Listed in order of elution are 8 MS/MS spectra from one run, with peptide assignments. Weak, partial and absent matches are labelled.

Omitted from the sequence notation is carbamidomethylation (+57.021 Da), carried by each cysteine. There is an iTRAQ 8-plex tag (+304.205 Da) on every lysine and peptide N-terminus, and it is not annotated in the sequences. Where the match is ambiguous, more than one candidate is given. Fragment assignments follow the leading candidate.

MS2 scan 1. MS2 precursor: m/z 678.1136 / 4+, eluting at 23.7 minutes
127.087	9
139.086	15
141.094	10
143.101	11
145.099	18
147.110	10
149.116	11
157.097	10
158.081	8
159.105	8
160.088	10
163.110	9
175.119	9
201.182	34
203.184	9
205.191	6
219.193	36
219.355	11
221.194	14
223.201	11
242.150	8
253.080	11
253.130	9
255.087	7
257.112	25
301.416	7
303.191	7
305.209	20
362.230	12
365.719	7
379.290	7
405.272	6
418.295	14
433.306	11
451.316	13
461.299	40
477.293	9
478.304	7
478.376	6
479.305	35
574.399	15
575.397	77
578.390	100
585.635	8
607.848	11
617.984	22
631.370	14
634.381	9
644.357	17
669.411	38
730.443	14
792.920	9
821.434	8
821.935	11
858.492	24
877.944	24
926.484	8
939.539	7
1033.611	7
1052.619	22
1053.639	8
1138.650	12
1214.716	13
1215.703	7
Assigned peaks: 175.119 y1+, 607.848 y9++, 792.920 y13++, 821.434 y14++, 877.944 y15++, 585.635 y15+++, 926.484 y16++, 617.984 y16+++, 362.230 b1+, 461.299 b2+, 631.370 b4+, 730.443 b5+, 858.492 b7+, 433.306 a2+, 821.935 y14++ iso1
Candidate peptides:
1. GVP[Oxidation]GVAGPP[Oxidation]GPSGEP[Oxidation]GP[Oxidation]KGPP[Oxidation]GR (very low, 15%)
2. GVP[Oxidation]GVAGPP[Oxidation]GPSGEP[Oxidation]GPKGP[Oxidation]P[Oxidation]GR (very low, 15%)
Too few site-determining ions to place the modification firmly.

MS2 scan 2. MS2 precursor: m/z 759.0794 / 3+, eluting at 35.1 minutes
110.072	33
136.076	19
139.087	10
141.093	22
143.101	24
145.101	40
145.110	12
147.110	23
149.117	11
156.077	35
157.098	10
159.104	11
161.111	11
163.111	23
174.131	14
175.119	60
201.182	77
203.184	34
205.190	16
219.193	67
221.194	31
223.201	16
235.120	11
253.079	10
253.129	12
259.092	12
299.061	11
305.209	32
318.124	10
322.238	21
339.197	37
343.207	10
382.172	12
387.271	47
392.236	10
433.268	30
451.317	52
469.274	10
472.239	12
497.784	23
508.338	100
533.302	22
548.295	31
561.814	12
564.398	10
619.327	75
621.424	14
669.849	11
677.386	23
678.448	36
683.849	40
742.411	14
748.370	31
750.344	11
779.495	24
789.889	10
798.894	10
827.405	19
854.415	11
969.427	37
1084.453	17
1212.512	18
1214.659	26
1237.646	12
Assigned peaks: 451.317 y1+, 508.338 y2+, 621.424 y3+, 678.448 y4+, 779.495 y5+, 677.386 b3+, 339.197 b3++, 469.274 b5++, 497.784 b6++, 533.302 b7++, 561.814 b8++, 1237.646 b9+, 619.327 b9++, 683.849 b10++, 748.370 b11++, 798.894 b12++, 827.405 b13++, 789.889 b12-H2O++
Candidate peptides:
1. RTDIFGAGDEETGIGK at M+1 (high, 99%)
Modified residues: only the fixed ones
Matched intensity: 35%

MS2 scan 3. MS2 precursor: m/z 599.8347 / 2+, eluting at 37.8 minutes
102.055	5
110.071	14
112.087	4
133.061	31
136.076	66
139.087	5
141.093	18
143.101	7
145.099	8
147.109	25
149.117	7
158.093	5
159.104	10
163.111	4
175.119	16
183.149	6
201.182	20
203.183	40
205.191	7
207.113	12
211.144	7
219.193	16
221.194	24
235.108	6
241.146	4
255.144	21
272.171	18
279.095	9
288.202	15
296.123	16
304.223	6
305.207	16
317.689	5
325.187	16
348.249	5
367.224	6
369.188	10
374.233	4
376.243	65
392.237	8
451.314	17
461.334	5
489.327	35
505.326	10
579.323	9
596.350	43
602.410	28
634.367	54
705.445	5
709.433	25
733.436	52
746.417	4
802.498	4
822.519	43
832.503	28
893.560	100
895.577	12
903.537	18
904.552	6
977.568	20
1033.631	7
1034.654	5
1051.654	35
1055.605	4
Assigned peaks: 133.061 y1+, 296.123 y2+, 392.237 b1+, 505.326 b2+, 634.367 b3+, 733.436 b4+, 832.503 b5+, 903.537 b6+, 279.095 y2-NH3+, 705.445 a4+, 102.055 imm E, 136.076 imm Y
Candidate peptides:
1. SIEVVAYN (high, 99%)
Modified residues: only the fixed ones
Mass error: +0.0 ppm
Matched intensity: 26%

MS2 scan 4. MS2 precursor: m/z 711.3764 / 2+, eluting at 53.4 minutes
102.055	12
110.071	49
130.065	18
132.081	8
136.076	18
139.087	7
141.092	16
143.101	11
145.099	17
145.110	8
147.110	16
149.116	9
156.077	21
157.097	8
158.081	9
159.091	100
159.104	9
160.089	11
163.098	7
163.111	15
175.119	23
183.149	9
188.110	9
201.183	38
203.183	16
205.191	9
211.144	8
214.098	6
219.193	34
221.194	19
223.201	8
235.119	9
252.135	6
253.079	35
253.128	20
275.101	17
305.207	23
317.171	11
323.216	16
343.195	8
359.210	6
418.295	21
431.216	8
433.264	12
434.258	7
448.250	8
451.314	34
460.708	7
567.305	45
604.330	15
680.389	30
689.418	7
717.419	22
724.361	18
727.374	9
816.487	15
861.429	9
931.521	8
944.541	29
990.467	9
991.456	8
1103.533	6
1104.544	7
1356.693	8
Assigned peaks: 433.264 b1+, 604.330 b3+, 717.419 b4+, 816.487 b5+, 944.541 b6+, 689.418 a4+, 159.091 imm W
Candidate peptides:
1. QGNLVQWWS (low, 50%)

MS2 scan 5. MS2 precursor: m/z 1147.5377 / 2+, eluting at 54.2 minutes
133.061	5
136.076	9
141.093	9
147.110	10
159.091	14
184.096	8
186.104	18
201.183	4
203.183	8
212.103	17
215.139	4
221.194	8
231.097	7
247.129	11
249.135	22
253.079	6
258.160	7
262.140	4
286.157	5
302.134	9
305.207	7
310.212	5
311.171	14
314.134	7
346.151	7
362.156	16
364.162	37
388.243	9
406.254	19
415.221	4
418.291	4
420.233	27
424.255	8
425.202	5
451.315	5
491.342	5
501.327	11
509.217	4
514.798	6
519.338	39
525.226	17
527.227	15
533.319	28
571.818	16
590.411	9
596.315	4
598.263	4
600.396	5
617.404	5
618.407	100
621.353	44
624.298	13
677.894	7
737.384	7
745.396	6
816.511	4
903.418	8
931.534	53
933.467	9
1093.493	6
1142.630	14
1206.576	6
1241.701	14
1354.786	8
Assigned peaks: 133.061 y1+, 420.233 b1+, 533.319 b2+, 745.396 b4+, 933.467 b6+, 1093.493 b7+, 1206.576 b8+, 159.091 imm W
Candidate peptides:
1. DIPDGMCIDEAGNLWVAN (medium, 75%)

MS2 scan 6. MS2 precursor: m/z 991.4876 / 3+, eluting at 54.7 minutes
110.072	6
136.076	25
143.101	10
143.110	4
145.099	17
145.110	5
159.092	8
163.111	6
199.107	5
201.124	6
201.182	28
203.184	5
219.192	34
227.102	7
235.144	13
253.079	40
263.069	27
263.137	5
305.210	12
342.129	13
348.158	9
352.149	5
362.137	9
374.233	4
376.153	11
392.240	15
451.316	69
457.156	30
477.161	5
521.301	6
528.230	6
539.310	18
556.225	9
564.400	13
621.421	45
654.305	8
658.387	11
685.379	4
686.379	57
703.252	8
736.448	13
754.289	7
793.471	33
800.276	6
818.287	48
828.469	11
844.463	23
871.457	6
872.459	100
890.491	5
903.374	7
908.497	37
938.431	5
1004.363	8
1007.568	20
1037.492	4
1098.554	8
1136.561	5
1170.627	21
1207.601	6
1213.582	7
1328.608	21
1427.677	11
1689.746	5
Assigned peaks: 451.316 y1+, 564.400 y2+, 621.421 y3+, 736.448 y4+, 793.471 y5+, 908.497 y6+, 1007.568 y7+, 1170.627 y8+, 392.240 b1+, 539.310 b2+, 686.379 b3+, 872.459 b4+, 1098.554 b6+, 1213.582 b7+, 1328.608 b8+, 1427.677 b9+, 1689.746 b11+, 890.491 y6-H2O+, 521.301 b2-H2O+, 658.387 a3+, 844.463 a4+, 199.107 PE-CO internal, 227.102 PE internal, 235.144 YV-CO internal, 263.069 M[Oxidation]D internal, 263.137 YV internal, 342.129 PED internal, 362.137 DVM[Oxidation] internal, 376.153 M[Oxidation]DI internal, 457.156 PEDD internal, 477.161 DDVM[Oxidation] internal, 556.225 PEDDV internal, 136.076 imm Y, 159.092 imm W, 305.210 intact tag
Candidate peptides:
1. SFFWPEDDVM[Oxidation]DIYVDGN[Deamidated]GIK (high, 99%)
Modified residues: oxidation on M10 and deamidation on N17
Mass error: -0.0 ppm
Matched intensity: 69%

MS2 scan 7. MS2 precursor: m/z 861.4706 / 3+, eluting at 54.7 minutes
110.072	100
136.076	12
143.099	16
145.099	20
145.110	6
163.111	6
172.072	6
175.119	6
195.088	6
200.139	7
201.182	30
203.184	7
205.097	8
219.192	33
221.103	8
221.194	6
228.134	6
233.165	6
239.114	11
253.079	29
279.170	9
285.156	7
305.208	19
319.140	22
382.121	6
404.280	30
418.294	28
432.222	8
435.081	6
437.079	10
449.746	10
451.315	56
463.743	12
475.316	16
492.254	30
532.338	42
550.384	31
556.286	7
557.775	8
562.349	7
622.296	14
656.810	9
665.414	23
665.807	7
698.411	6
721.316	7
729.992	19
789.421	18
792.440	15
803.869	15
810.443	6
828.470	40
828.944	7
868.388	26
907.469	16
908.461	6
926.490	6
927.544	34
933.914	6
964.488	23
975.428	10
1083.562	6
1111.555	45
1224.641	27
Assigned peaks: 451.315 y1+, 550.384 y2+, 665.414 y3+, 828.470 y4+, 927.544 y5+, 404.280 b1+, 475.316 b2+, 562.349 b3+, 792.440 b5+, 907.469 b6+, 964.488 b7+, 1111.555 b8+, 1224.641 b9+, 1083.562 a8+, 285.156 GNI internal, 319.140 FGN internal, 432.222 IFGN internal, 136.076 imm Y
Candidate peptides:
1. VASTEN[Deamidated]GFIFGNIVYDVK (high, 99%)
Modified residues: deamidation on N6
Mass error: +0.4 ppm
Matched intensity: 39%

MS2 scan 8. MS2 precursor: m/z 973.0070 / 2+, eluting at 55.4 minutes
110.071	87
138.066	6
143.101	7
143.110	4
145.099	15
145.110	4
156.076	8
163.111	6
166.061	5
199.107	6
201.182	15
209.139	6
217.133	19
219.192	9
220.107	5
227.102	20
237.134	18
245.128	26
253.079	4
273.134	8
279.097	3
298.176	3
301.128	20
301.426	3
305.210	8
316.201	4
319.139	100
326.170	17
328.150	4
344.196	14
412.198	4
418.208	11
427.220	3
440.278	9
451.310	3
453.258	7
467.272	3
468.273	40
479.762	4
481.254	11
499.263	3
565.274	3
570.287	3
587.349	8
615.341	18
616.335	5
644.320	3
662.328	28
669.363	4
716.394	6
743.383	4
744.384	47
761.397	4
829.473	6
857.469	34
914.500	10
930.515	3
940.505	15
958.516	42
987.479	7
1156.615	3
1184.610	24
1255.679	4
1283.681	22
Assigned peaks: 319.139 y2+, 418.208 y3+, 565.274 y4+, 662.328 y5+, 761.397 y6+, 987.479 y8+, 468.273 b1+, 615.341 b2+, 744.384 b3+, 857.469 b4+, 958.516 b5+, 1184.610 b7+, 1283.681 b8+, 301.128 y2-H2O+, 940.505 b5-H2O+, 440.278 a1+, 587.349 a2+, 716.394 a3+, 829.473 a4+, 930.515 a5+, 1156.615 a7+, 1255.679 a8+, 199.107 TP internal, 209.139 VH-CO internal, 217.133 PF-CO internal, 227.102 PE internal, 237.134 VH internal, 245.128 PF internal, 326.170 PEV internal, 328.150 TPE internal, 344.196 VPF internal, 427.220 TPEV internal, 481.254 PFVH internal, 570.287 PEVPF internal, 669.363 PEVPFV internal, 110.071 imm H, 305.210 intact tag
Candidate peptides:
1. YFEITPEVPFVHY (high, 99%)
Modified residues: only the fixed ones
Mass error: +0.9 ppm
Matched intensity: 82%

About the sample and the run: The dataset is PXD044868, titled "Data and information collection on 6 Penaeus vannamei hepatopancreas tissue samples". Species: Penaeus vannamei. Sample conditions: material: hepatopancreas; treatment: white spot syndrome virus infection; time: 12 h post infection. The peptides come from proteins digested with trypsin. Measured on Q Exactive HF.